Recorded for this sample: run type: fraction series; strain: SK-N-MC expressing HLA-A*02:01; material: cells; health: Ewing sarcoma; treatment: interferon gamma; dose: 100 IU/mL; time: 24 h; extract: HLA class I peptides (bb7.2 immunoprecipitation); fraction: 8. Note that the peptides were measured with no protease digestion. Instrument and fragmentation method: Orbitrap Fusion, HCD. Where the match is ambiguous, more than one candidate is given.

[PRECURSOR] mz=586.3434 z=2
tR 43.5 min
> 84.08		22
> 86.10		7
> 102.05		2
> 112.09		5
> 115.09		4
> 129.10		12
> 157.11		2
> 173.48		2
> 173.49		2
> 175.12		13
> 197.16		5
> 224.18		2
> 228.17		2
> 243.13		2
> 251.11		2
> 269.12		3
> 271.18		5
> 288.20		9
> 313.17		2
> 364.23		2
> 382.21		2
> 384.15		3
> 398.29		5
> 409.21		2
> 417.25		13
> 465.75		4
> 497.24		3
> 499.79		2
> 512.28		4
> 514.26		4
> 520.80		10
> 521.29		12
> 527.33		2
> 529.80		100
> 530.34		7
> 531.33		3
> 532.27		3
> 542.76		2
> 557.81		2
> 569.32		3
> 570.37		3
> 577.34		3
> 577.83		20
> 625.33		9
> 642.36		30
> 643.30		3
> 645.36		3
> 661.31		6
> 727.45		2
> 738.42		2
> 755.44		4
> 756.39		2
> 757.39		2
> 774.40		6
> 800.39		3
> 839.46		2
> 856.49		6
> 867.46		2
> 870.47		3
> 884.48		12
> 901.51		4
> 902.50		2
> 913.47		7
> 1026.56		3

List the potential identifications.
{"KLREDLERL": "high, 99%"}

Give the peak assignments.
b5: 642.36
imm. K-NH3: 84.08
precursor-NH3(2+): 577.83
y3: 417.25
b7: 884.48
b8(2+): 520.80
y2: 288.20
b5-NH3: 625.33
y7-NH3: 913.47
imm. L/I: 86.10
y6: 774.40
a7: 856.49
y2-NH3: 271.18
imm. R-NH3: 112.09
b3: 398.29
int(LRED): 514.26
b6: 755.44
y7(2+): 465.75
b8-NH3(2+): 512.28
precursor-H2O(2+): 577.34
y8-NH3: 1026.56
y5: 645.36
b4: 527.33
a6: 727.45
b5-NH3(2+): 313.17
b2-H2O: 224.18
imm. E: 102.05
y6-H2O: 756.39
b6-NH3: 738.42
b7-NH3: 867.46
int(LE): 243.13

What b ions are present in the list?
b3, b4, b5, b6, b7 and b8.

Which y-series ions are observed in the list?
y2, y3, y5, y6 and y7.